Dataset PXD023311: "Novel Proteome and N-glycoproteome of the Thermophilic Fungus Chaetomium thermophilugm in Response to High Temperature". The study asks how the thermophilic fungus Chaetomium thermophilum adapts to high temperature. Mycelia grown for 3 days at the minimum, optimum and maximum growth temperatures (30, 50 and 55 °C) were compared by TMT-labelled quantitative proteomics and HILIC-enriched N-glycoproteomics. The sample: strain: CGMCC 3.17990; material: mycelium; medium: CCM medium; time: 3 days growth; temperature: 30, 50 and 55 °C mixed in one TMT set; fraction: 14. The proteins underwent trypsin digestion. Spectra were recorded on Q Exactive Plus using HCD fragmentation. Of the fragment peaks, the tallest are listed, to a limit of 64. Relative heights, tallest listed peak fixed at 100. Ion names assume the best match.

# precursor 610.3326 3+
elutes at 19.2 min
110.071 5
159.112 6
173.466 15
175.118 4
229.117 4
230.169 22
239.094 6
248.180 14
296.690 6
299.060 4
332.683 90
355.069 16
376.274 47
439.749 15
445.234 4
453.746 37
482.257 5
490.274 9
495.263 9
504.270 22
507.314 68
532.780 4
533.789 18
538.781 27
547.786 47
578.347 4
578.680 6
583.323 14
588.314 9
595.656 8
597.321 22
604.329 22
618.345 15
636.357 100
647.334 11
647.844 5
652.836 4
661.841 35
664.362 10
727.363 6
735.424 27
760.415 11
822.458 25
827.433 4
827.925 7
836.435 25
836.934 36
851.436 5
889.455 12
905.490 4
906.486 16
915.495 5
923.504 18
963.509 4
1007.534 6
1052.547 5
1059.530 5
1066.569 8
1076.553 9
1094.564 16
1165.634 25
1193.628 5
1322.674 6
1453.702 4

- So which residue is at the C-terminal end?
  Lysine, symbol K.

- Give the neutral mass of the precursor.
  With 1.00728 as the proton mass, (m/z − 1.00728) × 3 = 1827.976 Da.

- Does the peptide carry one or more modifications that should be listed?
  Yes, it bears a TMT 6/10/11-plex tag on the N-terminus and a TMT 6/10/11-plex tag on K11.

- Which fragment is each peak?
  376.274 y1 +K(+229.16), 507.314 y2 +M, 636.357 y3 +E, 735.424 y4 +V, 822.458 y5 +S, 923.504 y6 +T, 1052.547 y7 +E, 1165.634 y8 +L, 583.323 y8^2+, 664.362 b3 +(+229.16)-RYD, 332.683 b3^2+, 906.486 b5 +LE, 453.746 b5^2+, 1007.534 b6 +T, 504.270 b6^2+, 1094.564 b7 +S, 547.786 b7^2+, 1193.628 b8 +V, 597.321 b8^2+, 1322.674 b9 +E, 661.841 b9^2+, 727.363 b10^2+ +M, 618.345 y3-H2O, 905.490 y6-H2O, 647.334 b3-NH3, 760.415 b4-NH3, 889.455 b5-NH3, 445.234 b5-NH3^2+, 495.263 b6-H2O^2+, 1076.553 b7-H2O, 538.781 b7-H2O^2+, 588.314 b8-H2O^2+, 652.836 b9-H2O^2+, 1066.569 a7, 604.329 prec-H2O^3+, 229.117 internal DL, 230.169 intact tag

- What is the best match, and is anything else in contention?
  (+229.16)-RYDLETSVEMK(+229.16)
Assignment confidence: firm
Other candidates: none in contention